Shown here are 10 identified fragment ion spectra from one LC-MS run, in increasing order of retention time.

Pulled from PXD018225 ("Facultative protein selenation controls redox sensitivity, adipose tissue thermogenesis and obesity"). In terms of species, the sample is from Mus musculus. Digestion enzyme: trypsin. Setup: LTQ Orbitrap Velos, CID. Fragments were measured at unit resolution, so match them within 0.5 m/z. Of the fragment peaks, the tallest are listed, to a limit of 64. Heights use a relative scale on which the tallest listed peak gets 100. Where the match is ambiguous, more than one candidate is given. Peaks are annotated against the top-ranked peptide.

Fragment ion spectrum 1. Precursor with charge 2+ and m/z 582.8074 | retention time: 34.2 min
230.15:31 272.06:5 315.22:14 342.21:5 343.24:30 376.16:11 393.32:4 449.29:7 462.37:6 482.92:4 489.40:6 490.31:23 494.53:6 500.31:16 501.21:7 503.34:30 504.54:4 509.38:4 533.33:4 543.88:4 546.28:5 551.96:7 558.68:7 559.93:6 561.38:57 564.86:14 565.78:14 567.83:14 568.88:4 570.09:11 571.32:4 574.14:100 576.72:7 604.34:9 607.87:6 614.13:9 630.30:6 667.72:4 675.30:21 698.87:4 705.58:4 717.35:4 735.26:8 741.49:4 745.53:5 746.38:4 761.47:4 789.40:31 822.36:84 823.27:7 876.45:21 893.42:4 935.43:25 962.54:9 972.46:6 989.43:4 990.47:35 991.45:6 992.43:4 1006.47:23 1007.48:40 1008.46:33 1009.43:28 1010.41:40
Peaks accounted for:
376.16 → y3 +SNR
604.34 → y4 +C(+125.05)
675.30 → y5 +A
822.36 → y6 +F
343.24 → b1 +(+229.16)-L
490.31 → b2 +F
561.38 → b3 +A
789.40 → b4 +C(+125.05)
876.45 → b5 +S
990.47 → b6 +N
272.06 → y2-NH3
972.46 → b6-H2O
315.22 → a1
462.37 → a2
533.33 → a3
574.14 → precursor-H2O++
823.27 → y6 13C
991.45 → b6 13C
Assignment: (+229.16)-LFAC(+125.05)SNR
Match probability: 99%
Modifications: a TMT 6/10/11-plex tag on the N-terminus and N-ethylmaleimide on C4 | Formula: C48[13C]4H82N13[15N]O14S

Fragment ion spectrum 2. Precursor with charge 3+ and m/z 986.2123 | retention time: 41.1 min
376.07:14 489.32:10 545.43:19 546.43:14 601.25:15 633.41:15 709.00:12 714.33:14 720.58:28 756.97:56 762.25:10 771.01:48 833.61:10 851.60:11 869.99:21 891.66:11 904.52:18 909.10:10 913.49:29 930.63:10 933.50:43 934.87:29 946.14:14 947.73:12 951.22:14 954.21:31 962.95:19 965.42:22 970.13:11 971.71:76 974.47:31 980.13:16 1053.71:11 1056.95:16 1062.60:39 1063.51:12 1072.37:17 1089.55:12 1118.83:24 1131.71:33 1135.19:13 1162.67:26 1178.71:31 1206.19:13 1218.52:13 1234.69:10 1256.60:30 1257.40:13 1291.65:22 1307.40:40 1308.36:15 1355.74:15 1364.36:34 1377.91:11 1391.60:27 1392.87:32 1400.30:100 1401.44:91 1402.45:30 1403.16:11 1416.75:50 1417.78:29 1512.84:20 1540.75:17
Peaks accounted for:
376.07 → y1 +K(+229.16)
489.32 → y2 +L
633.41 → y4 +SG
720.58 → y5 +S
833.61 → y6 +L
947.73 → y7 +N
1131.71 → y9 +PS
1218.52 → y10 +S
1416.75 → y12 +PT
709.00 → y12++
934.87 → y17++
1135.19 → y21++
1178.71 → y22++ +S
1256.60 → y24++ +GV
1307.40 → y25++ +T
601.25 → b4
933.50 → b8
1089.55 → b9 +R
545.43 → b9++
714.33 → b13++
1540.75 → b14 +I
771.01 → b14++
869.99 → b16++ +PT
913.49 → b17++ +S
1062.60 → b20++ +PSN
1162.67 → b22++ +LS
1206.19 → b23++ +S
1234.69 → b24++ +G
1291.65 → b25++ +L
930.63 → y7-NH3
904.52 → b17-H2O++
1053.71 → b20-H2O++
1417.78 → y12 13C
Assignment: (+229.16)-NTGVSSASRPSPGIPTSPSNLSSGLK(+229.16)
Match probability: 99%
Modifications: a TMT 6/10/11-plex tag on the N-terminus and a TMT 6/10/11-plex tag on K26 | Formula: C120[13C]8H216N34[15N]2O43

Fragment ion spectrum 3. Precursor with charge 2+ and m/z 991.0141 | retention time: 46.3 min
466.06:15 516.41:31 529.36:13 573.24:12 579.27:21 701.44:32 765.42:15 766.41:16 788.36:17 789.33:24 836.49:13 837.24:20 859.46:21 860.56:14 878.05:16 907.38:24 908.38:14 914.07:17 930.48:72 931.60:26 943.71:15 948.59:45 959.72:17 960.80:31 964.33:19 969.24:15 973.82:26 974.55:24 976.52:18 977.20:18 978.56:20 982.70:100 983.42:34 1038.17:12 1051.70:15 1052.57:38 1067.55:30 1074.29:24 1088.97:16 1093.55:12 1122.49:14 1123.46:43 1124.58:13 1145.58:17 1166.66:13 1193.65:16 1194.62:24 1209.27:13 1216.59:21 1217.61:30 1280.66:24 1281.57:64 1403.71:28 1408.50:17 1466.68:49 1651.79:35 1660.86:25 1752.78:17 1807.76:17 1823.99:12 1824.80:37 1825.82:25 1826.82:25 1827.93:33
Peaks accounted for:
579.27 → y5
765.42 → y6 +W
836.49 → y7 +A
907.38 → y8 +A
1051.70 → y10 +GS
1122.49 → y11 +A
1193.65 → y12 +A
1280.66 → y13 +S
1408.50 → y14 +Q
516.41 → b3 +(+229.16)-TGQ
573.24 → b4 +G
701.44 → b5 +Q
788.36 → b6 +S
859.46 → b7 +A
930.48 → b8 +A
1145.58 → b11 +GSA
1216.59 → b12 +A
976.52 → y9-H2O
860.56 → b7 13C
908.38 → y8 13C
931.60 → b8 13C
Assignment: (+229.16)-TGQGQSAAGSAAWSAVFR
Match probability: 99%
Modifications: a TMT 6/10/11-plex tag on the N-terminus | Formula: C83[13C]4H134N25[15N]O27

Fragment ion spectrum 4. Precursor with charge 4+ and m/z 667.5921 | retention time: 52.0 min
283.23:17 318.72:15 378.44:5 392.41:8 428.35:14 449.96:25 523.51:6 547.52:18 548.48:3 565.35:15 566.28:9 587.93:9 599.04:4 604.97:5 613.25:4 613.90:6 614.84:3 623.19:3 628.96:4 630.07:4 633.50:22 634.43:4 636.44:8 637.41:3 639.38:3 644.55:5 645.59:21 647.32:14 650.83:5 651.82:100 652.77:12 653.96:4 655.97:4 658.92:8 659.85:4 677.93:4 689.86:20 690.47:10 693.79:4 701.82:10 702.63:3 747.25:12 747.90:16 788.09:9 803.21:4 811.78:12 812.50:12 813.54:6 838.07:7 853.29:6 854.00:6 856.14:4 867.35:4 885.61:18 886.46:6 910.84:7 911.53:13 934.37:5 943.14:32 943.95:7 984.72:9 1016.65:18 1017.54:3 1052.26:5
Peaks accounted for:
633.50 → y8++
689.86 → y9++ +L
811.78 → y11++ +ED
885.61 → y12++ +M(+15.99)
943.14 → y13++ +D
1016.65 → y14++ +F
428.35 → b2 +(+229.16)-VV
565.35 → b3 +H
283.23 → b3++
636.44 → b4 +A
318.72 → b4++
449.96 → b6++ +FD
587.93 → b8++ +M(+15.99)E
645.59 → b9++ +D
788.09 → b12++ +LGD
647.32 → y4-H2O
547.52 → y6++ or b3-H2O
701.82 → b10++ or y15+++
637.41 → b4 13C
Assignment: (+229.16)-VVHAFDM(+15.99)EDLGDK(+229.16)AVYC(+125.05)R
Match probability: 99%
Modifications: a TMT 6/10/11-plex tag on the N-terminus, oxidation on M7, a TMT 6/10/11-plex tag on K13 and N-ethylmaleimide on C17 | Formula: C112[13C]8H185N27[15N]2O35S2

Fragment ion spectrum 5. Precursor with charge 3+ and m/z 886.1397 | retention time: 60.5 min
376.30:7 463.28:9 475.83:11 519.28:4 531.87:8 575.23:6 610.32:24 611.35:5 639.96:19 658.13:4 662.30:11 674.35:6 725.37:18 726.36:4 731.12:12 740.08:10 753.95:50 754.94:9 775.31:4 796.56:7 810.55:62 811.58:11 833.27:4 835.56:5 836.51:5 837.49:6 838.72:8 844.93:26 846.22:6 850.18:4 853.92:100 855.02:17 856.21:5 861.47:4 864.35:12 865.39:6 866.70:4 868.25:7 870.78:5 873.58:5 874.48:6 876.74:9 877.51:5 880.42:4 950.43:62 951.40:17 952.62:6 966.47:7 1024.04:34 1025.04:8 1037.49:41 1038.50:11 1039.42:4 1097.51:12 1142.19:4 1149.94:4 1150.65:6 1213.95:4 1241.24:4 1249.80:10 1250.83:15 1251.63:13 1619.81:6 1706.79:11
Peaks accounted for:
376.30 → y1 +K(+229.16)
463.28 → y2 +S
610.32 → y3 +F
725.37 → y4 +D
950.43 → y6 +PQ
475.83 → y6++
1037.49 → y7 +S
519.28 → y7++
1150.65 → y8 +I
833.27 → y12++
531.87 → b6++
639.96 → b8++ +SE
753.95 → b9++ +C(+125.05)
1619.81 → b10 +I
810.55 → b10++
1706.79 → b11 +S
853.92 → b11++
966.47 → b13++ +PQ
1024.04 → b14++ +D
1097.51 → b15++ +F
844.93 → b11-H2O++
611.35 → y3 13C
726.36 → y4 13C
951.40 → y6 13C
1038.50 → y7 13C
Assignment: (+229.16)-AK(+229.16)EFGASEC(+125.05)ISPQDFSK(+229.16)
Match probability: 99%
Modifications: a TMT 6/10/11-plex tag on the N-terminus, a TMT 6/10/11-plex tag on K2, N-ethylmaleimide on C9 and a TMT 6/10/11-plex tag on K17 | Formula: C110[13C]12H189N24[15N]3O36S

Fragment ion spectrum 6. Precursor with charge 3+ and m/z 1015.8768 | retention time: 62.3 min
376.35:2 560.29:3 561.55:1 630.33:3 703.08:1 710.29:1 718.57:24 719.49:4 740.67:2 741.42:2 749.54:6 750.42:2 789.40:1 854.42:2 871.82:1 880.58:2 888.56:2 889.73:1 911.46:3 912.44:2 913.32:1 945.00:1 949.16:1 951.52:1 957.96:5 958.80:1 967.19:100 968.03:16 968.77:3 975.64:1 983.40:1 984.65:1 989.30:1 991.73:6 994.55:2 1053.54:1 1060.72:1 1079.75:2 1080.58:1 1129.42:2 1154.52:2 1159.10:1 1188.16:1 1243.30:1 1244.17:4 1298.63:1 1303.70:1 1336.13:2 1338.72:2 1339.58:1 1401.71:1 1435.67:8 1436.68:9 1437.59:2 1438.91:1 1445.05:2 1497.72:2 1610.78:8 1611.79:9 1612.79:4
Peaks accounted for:
376.35 → y1 +K(+229.16)
560.29 → y3 +AI
1435.67 → y11
718.57 → y11++
911.46 → b7
749.54 → b13++
1610.78 → b14 +L
1336.13 → b24++
912.44 → b7 13C
1436.68 → y11 13C
1611.79 → b14 13C
Assignment: (+229.16)-YGGFSLGVSNSQALPPSHEVNDAIK(+229.16)
Match probability: 99%
Modifications: a TMT 6/10/11-plex tag on the N-terminus and a TMT 6/10/11-plex tag on K25 | Formula: C130[13C]8H215N33[15N]2O42

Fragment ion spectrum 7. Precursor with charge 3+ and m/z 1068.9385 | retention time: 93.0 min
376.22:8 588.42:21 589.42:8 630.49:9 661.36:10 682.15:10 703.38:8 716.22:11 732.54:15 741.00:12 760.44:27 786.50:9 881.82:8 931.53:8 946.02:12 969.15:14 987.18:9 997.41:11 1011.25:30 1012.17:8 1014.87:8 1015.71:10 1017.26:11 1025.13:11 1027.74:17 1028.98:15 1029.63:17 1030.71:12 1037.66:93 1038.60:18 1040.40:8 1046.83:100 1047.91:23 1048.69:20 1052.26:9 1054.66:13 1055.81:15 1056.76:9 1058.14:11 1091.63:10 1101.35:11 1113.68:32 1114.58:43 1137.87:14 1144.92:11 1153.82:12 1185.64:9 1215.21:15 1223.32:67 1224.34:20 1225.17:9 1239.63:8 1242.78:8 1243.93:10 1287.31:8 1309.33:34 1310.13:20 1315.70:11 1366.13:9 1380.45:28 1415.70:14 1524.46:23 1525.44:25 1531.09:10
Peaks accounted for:
376.22 → y1 +K(+229.16)
588.42 → y3 +LV
703.38 → y4 +D
1113.68 → y8
1315.70 → y10 +MA
1101.35 → y16++
1223.32 → y18++ +PF
1380.45 → y21++ +NTV
661.36 → b4
760.44 → b5 +V
1011.25 → b14++
1046.83 → b15++ +A
1144.92 → b17++ +PV
1309.33 → b20++ +TID
1366.13 → b21++ +L
1415.70 → b22++ +V
1037.66 → b15-H2O++
1242.78 → b19-H2O++
589.42 → y3 13C
Assignment: (+229.16)-TDNTVPFK(+229.16)TPSNEMAPVTIDLVK(+229.16)
Match probability: 99%
Modifications: a TMT 6/10/11-plex tag on the N-terminus, a TMT 6/10/11-plex tag on K8 and a TMT 6/10/11-plex tag on K23 | Formula: C135[13C]12H241N30[15N]3O43S

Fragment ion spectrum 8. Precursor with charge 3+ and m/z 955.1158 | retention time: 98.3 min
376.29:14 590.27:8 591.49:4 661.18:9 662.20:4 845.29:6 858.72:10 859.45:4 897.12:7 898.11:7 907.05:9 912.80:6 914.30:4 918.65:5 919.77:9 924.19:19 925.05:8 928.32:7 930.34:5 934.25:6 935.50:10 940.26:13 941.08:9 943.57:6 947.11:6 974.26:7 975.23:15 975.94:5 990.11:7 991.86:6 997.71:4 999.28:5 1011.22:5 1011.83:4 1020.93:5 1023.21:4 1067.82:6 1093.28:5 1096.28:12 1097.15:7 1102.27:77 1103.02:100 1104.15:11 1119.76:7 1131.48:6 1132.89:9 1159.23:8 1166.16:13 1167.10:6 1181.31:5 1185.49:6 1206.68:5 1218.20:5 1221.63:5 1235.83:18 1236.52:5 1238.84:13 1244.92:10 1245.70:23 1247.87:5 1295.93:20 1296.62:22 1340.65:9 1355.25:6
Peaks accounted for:
376.29 → y1 +K(+229.16)
858.72 → y14++
1102.27 → y19++
1166.16 → y21++ +GA
590.27 → b4
661.18 → b5 +A
845.29 → b7 +PS
1245.70 → b11
1244.92 → b23++
1235.83 → b23-H2O++
924.19 → y15++ or b17++
662.20 → b5 13C
Assignment: (+42.01)-MMC(+125.05)GAPSATMPATAETQEVADQVK(+229.16)
Match probability: 90%
Modifications: acetylation on the N-terminus, N-ethylmaleimide on C3 and a TMT 6/10/11-plex tag on K24 | Formula: C116[13C]4H196N29[15N]O42S4

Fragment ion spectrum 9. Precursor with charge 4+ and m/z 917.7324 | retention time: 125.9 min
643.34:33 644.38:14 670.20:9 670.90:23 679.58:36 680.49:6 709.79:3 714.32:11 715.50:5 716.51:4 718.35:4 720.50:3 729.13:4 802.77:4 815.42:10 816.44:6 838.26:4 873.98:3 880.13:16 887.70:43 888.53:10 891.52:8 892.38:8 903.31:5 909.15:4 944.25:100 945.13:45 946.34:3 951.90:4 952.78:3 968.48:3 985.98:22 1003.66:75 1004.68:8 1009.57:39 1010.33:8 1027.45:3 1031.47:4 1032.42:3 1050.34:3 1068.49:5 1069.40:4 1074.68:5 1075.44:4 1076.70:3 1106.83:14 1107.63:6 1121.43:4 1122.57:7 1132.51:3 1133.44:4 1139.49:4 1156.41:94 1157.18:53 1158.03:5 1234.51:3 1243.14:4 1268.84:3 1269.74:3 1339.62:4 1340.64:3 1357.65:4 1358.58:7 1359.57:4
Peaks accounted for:
643.34 → y5
714.32 → y6 +A
815.42 → y7 +T
1031.47 → y9 +SE
1132.51 → y10 +T
1357.65 → y12 +PQ
679.58 → y12++
891.52 → y15++ +PC(+125.05)V
1068.49 → b8
887.70 → b14++
1106.83 → b17++ +LPC(+125.05)
1156.41 → b18++ +V
1268.84 → b20++ +PQ
1339.62 → y12-H2O
944.25 → b15++ or y8
644.38 → y5 13C
715.50 → y6 13C
816.44 → y7 13C
1032.42 → y9 13C
1069.40 → b8 13C
Assignment: (+229.16)-VTVEPSPELHVWAVLPC(+125.05)VPQTSETAPLEER
Match probability: 90%
Modifications: a TMT 6/10/11-plex tag on the N-terminus and N-ethylmaleimide on C17 | Formula: C162[13C]4H260N39[15N]O51S

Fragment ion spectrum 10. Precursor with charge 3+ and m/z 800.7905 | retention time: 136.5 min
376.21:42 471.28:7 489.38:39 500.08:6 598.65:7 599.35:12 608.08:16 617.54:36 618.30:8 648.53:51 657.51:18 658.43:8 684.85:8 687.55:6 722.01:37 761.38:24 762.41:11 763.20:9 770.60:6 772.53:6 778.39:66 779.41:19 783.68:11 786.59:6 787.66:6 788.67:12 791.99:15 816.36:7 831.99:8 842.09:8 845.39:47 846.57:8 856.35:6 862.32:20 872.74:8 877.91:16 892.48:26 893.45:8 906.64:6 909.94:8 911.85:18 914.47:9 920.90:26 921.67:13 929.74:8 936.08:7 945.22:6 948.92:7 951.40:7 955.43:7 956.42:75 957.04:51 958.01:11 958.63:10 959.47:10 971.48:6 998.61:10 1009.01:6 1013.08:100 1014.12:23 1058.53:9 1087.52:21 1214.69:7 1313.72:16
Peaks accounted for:
376.21 → y1 +K(+229.16)
489.38 → y2 +L
617.54 → y4 +GA
845.39 → y5 +C(+125.05)
958.63 → y6 +I
1087.52 → y7 +E
816.36 → y12++
929.74 → y14++ +VQ
770.60 → b5
998.61 → b7 +EV
1214.69 → b9 +DT
608.08 → b9++
1313.72 → b10 +V
657.51 → b10++
722.01 → b11++ +E
778.39 → b12++ +I
892.48 → b13++ +C(+125.05)
956.42 → b15++ +GA
1013.08 → b16++ +L
471.28 → y2-H2O
648.53 → b10-H2O++
911.85 → b14-H2O++
846.57 → y5 13C
Assignment: (+229.16)-ITVVQEVDTVEIC(+125.05)GALK(+229.16)
Match probability: 99%
Modifications: a TMT 6/10/11-plex tag on the N-terminus, N-ethylmaleimide on C13 and a TMT 6/10/11-plex tag on K17 | Formula: C101[13C]8H184N22[15N]2O33S